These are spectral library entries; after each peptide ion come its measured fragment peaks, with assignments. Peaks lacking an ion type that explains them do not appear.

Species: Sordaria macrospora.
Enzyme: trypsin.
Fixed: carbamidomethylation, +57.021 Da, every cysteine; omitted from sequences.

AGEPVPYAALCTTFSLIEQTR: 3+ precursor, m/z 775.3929
175.119  135 = y1, 187.071  28 = int GE
197.128  169 = int PV, 201.125  27 = int SL
227.102  114 = int EP, 233.128  105 = int PY-28
240.100  22 = b3-18, 258.109  112 = b3
259.142  20 = y2-17, 261.124  113 = int PY
276.166  92 = y2, 284.126  43 = int GEP
332.160  177 = int PYA, 355.161  51 = b4
403.196  212 = int PYAA, 404.225  203 = y3
426.236  126 = a5, 454.230  421 = b5
516.279  154 = int PYAAL, 533.268  568 = y4
599.322  49 = int PVPYAA, 646.352  731 = y5
676.311  100 = int PYAALC, 759.442  393 = y6
785.375  138 = b8, 846.468  999 = y7
856.416  114 = b9, 975.525  47 = y8-18
993.532  589 = y8, 1094.583  350 = y9
1195.622  360 = y10, 1313.626  38 = b13-18
1355.664  307 = y11, 1539.779  43 = y13
Probability correct: 99%

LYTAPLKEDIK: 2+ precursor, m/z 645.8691
129.102  184 = y1-18, 130.086  96 = y1-17
136.076  488 = immonium Y, 145.097  44 = int TA-28
147.113  207 = y1, 155.081  10 = int TA-18
173.092  29 = int TA, 183.150  12 = int PL-28
211.145  29 = int PL, 237.123  14 = int YT-28
242.185  32 = y2-18, 247.108  48 = int YT-18
249.159  729 = a2, 260.197  457 = y2
265.118  27 = int YT, 277.154  320 = b2
339.238  114 = int PLK, 360.192  203 = b3-18
373.169  19 = int KED, 375.224  24 = y3
378.203  217 = b3, 421.752  131 = y7^2
431.229  94 = b4-18, 457.272  46 = y8^2
468.285  52 = int PLKE, 486.255  62 = y4-18
498.788  17 = y9-18^2, 504.266  79 = y4
507.793  75 = y9^2, 580.319  24 = y10-18^2
583.306  276 = int PLKED, 589.323  79 = y10^2
632.356  85 = y5, 696.394  256 = int PLKEDI
745.447  50 = y6, 824.484  25 = y7-18
842.498  999 = y7, 913.537  252 = y8
1013.530  36 = b9-18, 1014.581  620 = y9
1031.547  277 = b9
Probability correct: 99%

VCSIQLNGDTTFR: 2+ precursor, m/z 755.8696
133.043  28 = immonium C(cam), 173.128  57 = int SI-28
175.119  64 = y1, 201.123  56 = int SI
220.075  13 = int CS-28, 230.060  13 = int CS-18
232.112  113 = a2, 242.149  75 = int IQ
248.070  66 = int CS, 260.107  422 = b2
287.098  11 = int NGD, 311.171  21 = int SIQ-18
322.187  57 = y2, 329.128  374 = b3-18
329.179  62 = int SIQ, 343.143  110 = int CSI-18
347.138  291 = b3, 361.153  56 = int CSI
423.234  54 = y3, 432.226  45 = a4
442.210  131 = b4-18, 460.222  34 = b4
489.211  56 = int CSIQ, 517.256  21 = y9-18^2
524.282  303 = y4, 570.274  11 = b5-18
639.307  44 = y5, 696.332  295 = y6
793.348  63 = y7-17, 810.373  800 = y7
905.453  15 = y8-18, 906.432  48 = y8-17
923.455  927 = y8, 1033.511  97 = y9-18
1034.486  273 = y9-17, 1051.518  999 = y9
1147.566  16 = y10-17, 1164.597  289 = y10
1234.609  101 = y11-17, 1251.637  788 = y11
1411.656  28 = y12
Probability correct: 99%

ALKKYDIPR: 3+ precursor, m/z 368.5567
84.081  545 = immonium K-17, 86.097  999 = immonium L/I
136.076  49 = immonium Y, 157.134  435 = a2
175.119  533 = y1, 185.127  61 = b2
272.172  358 = y2, 385.255  242 = y3
460.268  143 = y7^2, 500.281  110 = y4
663.342  441 = y5, 791.428  299 = y6
Probability correct: 99%

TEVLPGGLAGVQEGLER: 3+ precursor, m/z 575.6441
129.102  136 = int GV-28, 143.118  16 = int GL-28
155.081  58 = int PG, 157.096  46 = int GV
171.113  21 = int GL, 175.119  190 = y1
203.102  223 = a2, 212.103  149 = int PGG
228.134  86 = int VQ, 230.113  15 = int QE-28
231.097  644 = b2, 258.109  21 = int QE
285.154  21 = int GVQ, 287.133  25 = y2-17
304.161  92 = y2, 325.187  203 = int LPGG
330.165  417 = b3, 357.183  85 = y6-18^2
366.187  18 = y6^2, 396.223  135 = int PGGLA
415.253  28 = a4, 417.243  49 = y3
443.251  87 = b4, 453.247  107 = int PGGLAG
457.239  19 = y4-17, 474.267  543 = y4
585.296  55 = y5-18, 603.310  575 = y5
626.347  56 = a7, 632.831  19 = y13-18^2
636.330  78 = b7-18, 641.836  79 = y13^2
654.345  433 = b7, 713.354  118 = y6-18
714.343  241 = y6-17, 731.368  999 = y6
739.435  27 = a8, 749.414  45 = b8-18
767.427  224 = b8, 830.433  199 = y7
838.458  18 = b9, 867.492  17 = a10
870.424  51 = y8-17, 877.473  66 = b10-18
887.459  976 = y8, 895.486  127 = b10
941.469  22 = y9-17, 958.494  488 = y9
1071.573  20 = y10, 1128.602  35 = y11
1185.615  120 = y12, 1282.673  26 = y13
Probability correct: 99%